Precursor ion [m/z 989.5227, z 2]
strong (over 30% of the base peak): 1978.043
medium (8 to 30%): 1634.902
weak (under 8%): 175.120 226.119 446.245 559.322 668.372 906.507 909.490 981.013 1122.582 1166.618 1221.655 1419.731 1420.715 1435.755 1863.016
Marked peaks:
175.120 y(1)
559.322 y(5)
1166.618 y(12)
1634.902 y(17)
1863.016 y(19)
909.490 b(9)
1419.731 b(15)
981.013 precursor-NH3^2
1978.043 precursor
226.119 internal-AGP
Candidate peptides:
- DLDAAGLRPVAGPADLEAAR, probable, 90%
PTMs: none | Formula: C84H140N26O29 | Intensity explained: 92% | Cleavages seen: 6 of 19 | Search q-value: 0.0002 | Protein match: ATPase family associated with various cellular activities (AAA) (SRIMR7_25160, A0ABY3Z588) | Measured neutral mass: 1977.031 Da

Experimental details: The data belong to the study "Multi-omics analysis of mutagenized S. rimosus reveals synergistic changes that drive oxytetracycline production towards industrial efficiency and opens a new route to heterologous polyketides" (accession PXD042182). The specimen is from Streptomyces rimosus subsp. rimosus. Cleavage enzyme: trypsin. The measurements were made on Q Exactive HF. The software merged each recognised isotope cluster into one peak at charge 1.